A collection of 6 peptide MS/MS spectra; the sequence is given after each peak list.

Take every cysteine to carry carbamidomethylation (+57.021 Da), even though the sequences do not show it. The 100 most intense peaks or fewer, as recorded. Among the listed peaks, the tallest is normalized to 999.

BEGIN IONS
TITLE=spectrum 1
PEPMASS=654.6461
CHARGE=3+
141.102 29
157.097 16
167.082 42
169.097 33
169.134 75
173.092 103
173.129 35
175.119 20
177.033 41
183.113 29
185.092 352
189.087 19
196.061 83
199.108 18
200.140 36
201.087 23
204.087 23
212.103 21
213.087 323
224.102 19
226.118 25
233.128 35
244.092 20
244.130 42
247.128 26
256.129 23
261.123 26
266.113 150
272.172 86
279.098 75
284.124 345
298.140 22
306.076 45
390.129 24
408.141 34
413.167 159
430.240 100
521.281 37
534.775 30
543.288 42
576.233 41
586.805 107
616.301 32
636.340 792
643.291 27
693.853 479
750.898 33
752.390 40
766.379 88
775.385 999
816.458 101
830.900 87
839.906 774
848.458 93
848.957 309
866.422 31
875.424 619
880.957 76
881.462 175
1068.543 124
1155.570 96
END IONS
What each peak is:
  247.128 y2 +VE
  430.240 y7(2+)
  543.288 y9(2+) +PE
  586.805 y10(2+) +S
  636.340 y11(2+) +V
  693.853 y12(2+) +D
  775.385 y13(2+) +Y
  839.906 y14(2+) +E
  875.424 y15(2+) +A
  616.301 y16(3+) +P
  213.087 b2 +DP
  284.124 b3 +A
  413.167 b4 +E
  576.233 b5 +Y
  1068.543 y9-NH3
  534.775 y9-NH3(2+)
  1155.570 y10-NH3
  766.379 y13-H2O(2+)
  830.900 y14-H2O(2+)
  866.422 y15-H2O(2+)
  266.113 b3-H2O
  185.092 a2
  256.129 a3
  141.102 int. PA-CO
  169.097 int. PA
  173.092 int. AE-CO
  201.087 int. AE
  279.098 int. YD
  298.140 int. PAE
  390.129 int. EYD-H2O
  408.141 int. EYD
Hits:
#1 DPAEYDVSPETRRAQVE, high, 99%
Formula: C82H128N24O32 | Error: +1.9 ppm | Protein's organism: Mus musculus | Stretches of unproven order: P9-E10, T11-Q15, V16-E17

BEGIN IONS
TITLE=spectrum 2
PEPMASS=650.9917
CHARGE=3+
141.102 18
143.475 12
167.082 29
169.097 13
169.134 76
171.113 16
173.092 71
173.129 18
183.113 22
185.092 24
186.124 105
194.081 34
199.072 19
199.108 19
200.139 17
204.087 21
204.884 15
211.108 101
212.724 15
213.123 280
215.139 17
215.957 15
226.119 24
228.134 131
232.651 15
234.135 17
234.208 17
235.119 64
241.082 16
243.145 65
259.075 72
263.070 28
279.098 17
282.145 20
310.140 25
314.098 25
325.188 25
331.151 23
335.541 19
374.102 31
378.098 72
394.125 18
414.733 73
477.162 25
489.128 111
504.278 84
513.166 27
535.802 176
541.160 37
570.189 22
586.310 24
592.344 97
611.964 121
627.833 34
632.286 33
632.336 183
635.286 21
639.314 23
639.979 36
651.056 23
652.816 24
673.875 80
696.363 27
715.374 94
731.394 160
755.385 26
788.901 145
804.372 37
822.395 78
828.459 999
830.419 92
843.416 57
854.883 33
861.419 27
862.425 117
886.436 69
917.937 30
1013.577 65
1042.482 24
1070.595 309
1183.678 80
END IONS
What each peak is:
  504.278 y4
  632.336 y5 +Q
  828.459 y7 +PV
  414.733 y7(2+)
  1013.577 y9 +GK
  1070.595 y10 +G
  535.802 y10(2+)
  1183.678 y11 +L
  592.344 y11(2+)
  673.875 y12(2+) +Y
  788.901 y14(2+) +DD
  862.425 y15(2+) +M[+15.9949]
  228.134 b2 +VQ
  830.419 y15-CH4SO(2+)
  917.937 y16-NH3(2+)
  211.108 b2-NH3
  200.139 a2
  171.113 int. LG
  186.124 int. GK
  243.145 int. GGK
  263.070 int. M[+15.9949]D
  279.098 int. DY
  325.188 int. PVQ
  378.098 int. M[+15.9949]DD
  394.125 int. DDY
  541.160 int. M[+15.9949]DDY
Hits:
#1 VQM[+15.9949]DDYLGGKPVQSREL, high, 99%
Formula: C83H135N23O29S | Error: +0.8 ppm | Protein's organism: Mus musculus | Stretches of unproven order: V1-Q2, G9-K10, P11-V12, S14-L17

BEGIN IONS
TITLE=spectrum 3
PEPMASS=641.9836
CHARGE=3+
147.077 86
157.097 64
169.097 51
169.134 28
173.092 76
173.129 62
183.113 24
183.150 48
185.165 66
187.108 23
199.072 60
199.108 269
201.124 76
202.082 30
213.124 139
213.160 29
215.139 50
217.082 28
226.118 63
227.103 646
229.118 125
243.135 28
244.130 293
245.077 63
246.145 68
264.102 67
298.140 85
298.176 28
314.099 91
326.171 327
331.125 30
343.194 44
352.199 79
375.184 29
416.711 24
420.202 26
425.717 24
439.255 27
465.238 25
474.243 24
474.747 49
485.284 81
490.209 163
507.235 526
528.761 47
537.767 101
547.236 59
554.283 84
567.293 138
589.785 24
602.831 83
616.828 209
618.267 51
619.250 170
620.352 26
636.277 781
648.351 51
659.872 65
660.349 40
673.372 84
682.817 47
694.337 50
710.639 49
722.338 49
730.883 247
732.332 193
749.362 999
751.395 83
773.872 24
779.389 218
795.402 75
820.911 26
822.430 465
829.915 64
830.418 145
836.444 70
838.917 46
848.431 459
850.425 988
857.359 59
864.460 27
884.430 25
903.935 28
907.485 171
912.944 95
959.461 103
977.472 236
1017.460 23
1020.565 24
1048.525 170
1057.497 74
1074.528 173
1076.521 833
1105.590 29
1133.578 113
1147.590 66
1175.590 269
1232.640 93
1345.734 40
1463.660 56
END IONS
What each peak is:
  264.102 y2 +MN
  420.202 y3 +R
  507.235 y4 +S
  636.277 y5 +E
  749.362 y6 +L
  375.184 y6(2+)
  848.431 y7 +V
  977.472 y8 +E
  1074.528 y9 +P
  537.767 y9(2+)
  884.430 y15(2+)
  912.944 y16(2+) +G
  157.097 b2 +VG
  485.284 b5 +TAR
  648.351 b6 +Y
  779.389 b7 +M
  850.425 b8 +A
  425.717 b8(2+)
  474.243 b9(2+) +P
  1076.521 b10 +E
  1175.590 b11 +V
  490.209 y4-NH3
  618.267 y5-H2O
  619.250 y5-NH3
  732.332 y6-NH3
  830.418 y7-H2O
  959.461 y8-H2O
  1057.497 y9-NH3
  528.761 y9-H2O(2+)
  903.935 y16-H2O(2+)
  416.711 b8-H2O(2+)
  465.238 b9-H2O(2+)
  620.352 a6
  751.395 a7
  822.430 a8
  1048.525 a10
  1147.590 a11
  169.097 int. AP
  173.092 int. TA
  185.165 int. VL-CO
  199.072 int. ES-H2O
  199.108 int. PE-CO
  201.124 int. EV-CO
  213.160 int. VL
  215.139 int. LE-CO
  217.082 int. ES
  227.103 int. PE
  229.118 int. EV
  243.135 int. LE
  298.140 int. APE
  326.171 int. PEV
  439.255 int. PEVL
Hits:
#1 VGTARYMAPEVLESRMN, high, 99%
Formula: C81H134N24O26S2 | Error: -2.7 ppm | Protein's organism: Mus musculus | Stretches of unproven order: T3-R5, M16-N17

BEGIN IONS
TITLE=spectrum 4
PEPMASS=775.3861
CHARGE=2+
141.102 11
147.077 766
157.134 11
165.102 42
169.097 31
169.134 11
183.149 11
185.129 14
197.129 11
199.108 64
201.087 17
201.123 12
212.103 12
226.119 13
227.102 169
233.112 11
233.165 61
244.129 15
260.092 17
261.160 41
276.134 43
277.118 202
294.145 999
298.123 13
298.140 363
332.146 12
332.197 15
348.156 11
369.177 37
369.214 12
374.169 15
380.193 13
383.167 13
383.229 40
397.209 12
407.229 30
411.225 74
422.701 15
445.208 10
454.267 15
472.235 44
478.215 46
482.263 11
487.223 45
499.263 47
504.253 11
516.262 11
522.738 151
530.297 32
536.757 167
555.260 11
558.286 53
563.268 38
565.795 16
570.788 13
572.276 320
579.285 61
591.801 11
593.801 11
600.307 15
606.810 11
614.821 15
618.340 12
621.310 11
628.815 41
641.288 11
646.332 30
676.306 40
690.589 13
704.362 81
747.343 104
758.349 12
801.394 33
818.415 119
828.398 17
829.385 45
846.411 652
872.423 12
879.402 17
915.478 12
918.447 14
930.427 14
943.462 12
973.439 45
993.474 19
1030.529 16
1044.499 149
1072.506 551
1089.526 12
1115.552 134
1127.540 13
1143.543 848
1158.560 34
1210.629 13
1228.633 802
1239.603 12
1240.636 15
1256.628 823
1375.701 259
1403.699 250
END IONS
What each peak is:
  147.077 y1 +Q
  294.145 y2 +F
  407.229 y3 +L
  704.362 y6 +PEA
  499.263 b5
  646.332 b6 +F
  846.411 b8 +EA
  943.462 b9 +P
  472.235 b9(2+)
  1072.506 b10 +E
  536.757 b10(2+)
  1143.543 b11 +A
  572.276 b11(2+)
  1256.628 b12 +L
  628.815 b12(2+)
  1403.699 b13 +F
  276.134 y2-H2O
  277.118 y2-NH3
  758.349 b7-NH3
  828.398 b8-H2O
  829.385 b8-NH3
  563.268 b11-H2O(2+)
  1239.603 b12-NH3
  618.340 a6
  818.415 a8
  1115.552 a11
  1228.633 a12
  1375.701 a13
  141.102 int. AP-CO
  157.134 int. AL-CO
  169.097 int. AP
  185.129 int. AL
  199.108 int. PE-CO
  201.087 int. EA
  227.102 int. PE
  233.165 int. LF-CO
  261.160 int. LF
  298.140 int. EAP
  332.197 int. ALF
  348.156 int. FEA
  369.177 int. APEA
  411.225 int. PEAL
  445.208 int. FEAP
  504.253 int. RFEA
Hits:
#1 VGGERFEAPEALFQ, high, 99%
Formula: C70H104N18O22 | Error: +0.3 ppm | Protein's organism: Mus musculus | Stretches of unproven order: V1-R5, E7-A8

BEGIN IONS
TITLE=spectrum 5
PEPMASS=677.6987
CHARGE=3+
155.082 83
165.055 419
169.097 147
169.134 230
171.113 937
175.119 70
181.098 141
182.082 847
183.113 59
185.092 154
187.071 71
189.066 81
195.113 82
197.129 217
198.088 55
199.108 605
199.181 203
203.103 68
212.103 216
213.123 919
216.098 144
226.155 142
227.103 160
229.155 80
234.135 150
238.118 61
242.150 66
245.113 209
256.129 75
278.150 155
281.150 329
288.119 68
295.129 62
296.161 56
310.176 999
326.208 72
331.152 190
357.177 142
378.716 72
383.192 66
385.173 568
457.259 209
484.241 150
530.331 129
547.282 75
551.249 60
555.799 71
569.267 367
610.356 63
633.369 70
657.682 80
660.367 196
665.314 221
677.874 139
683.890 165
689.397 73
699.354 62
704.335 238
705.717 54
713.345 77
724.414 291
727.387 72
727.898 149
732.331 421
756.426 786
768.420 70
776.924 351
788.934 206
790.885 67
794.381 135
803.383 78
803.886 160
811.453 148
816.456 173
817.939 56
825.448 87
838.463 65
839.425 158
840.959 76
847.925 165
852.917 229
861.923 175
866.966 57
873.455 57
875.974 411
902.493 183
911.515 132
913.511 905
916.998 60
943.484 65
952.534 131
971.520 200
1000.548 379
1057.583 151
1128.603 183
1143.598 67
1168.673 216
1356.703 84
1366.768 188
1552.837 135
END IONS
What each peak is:
  182.082 y1 +Y
  281.150 y2 +V
  665.314 y6
  916.998 y17(2+)
  199.108 b2 +TP
  296.161 b3 +P
  383.192 b4 +S
  971.520 b9
  1366.768 b13
  683.890 b13(2+)
  811.453 b16(2+) +PTG
  875.974 b17(2+) +E
  181.098 b2-H2O
  278.150 b3-H2O
  689.397 b7-H2O
  866.966 b17-H2O(2+)
  171.113 a2
  238.118 int. PTG-H2O
  256.129 int. PTG
  288.119 int. TGE
  385.173 int. PTGE
  484.241 int. PTGEV
  610.356 int. PSPKVT
Hits:
#1 TPPSPKVTYKAPVPTGEVY, fairly high, 90%
Formula: C95H147N21O28 | Error: +0.9 ppm | Protein's organism: Mus musculus | Stretches of unproven order: T1-P2, P5-Y9, K10-V13, P14-G16

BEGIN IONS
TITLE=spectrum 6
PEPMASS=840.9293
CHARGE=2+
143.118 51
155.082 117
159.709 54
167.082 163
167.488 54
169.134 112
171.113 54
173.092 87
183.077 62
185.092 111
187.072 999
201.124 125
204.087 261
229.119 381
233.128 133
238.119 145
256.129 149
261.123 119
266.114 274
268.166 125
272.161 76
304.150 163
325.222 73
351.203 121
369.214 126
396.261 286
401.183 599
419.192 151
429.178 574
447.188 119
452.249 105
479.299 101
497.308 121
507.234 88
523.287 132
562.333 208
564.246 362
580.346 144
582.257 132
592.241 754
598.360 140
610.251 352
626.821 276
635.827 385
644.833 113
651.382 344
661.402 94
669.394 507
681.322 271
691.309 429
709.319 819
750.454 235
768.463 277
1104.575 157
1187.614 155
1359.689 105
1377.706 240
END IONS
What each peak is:
  304.150 y3 +VEG
  187.072 b2 +EG
  447.188 b4 +PY
  610.251 b5 +Y
  709.319 b6 +V
  1104.575 b10
  1377.706 b13 +TTA
  266.114 b3-H2O
  429.178 b4-H2O
  592.241 b5-H2O
  691.309 b6-H2O
  1187.614 b11-H2O
  644.833 b12-H2O(2+)
  1359.689 b13-H2O
  256.129 a3
  419.192 a4
  582.257 a5
  681.322 a6
  143.118 int. VA-CO
  155.082 int. GP
  171.113 int. VA
  173.092 int. AT
  201.124 int. VE-CO
  229.119 int. VE
  233.128 int. PY-CO
  261.123 int. PY
  268.166 int. PVA
  272.161 int. VAT
  325.222 int. VKP
  369.214 int. PVAT
  396.261 int. KPVA
Hits:
#1 EGPYYVKPVATTAVEG, fairly high, 90%
Formula: C77H117N17O25 | Error: +2.0 ppm | Protein's organism: Mus musculus | Stretches of unproven order: E1-G2, P3-Y4, K7-A10, T11-A13, V14-G16

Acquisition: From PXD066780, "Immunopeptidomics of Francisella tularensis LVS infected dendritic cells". Prep note: protease digestion skipped. Instrument | Q Exactive.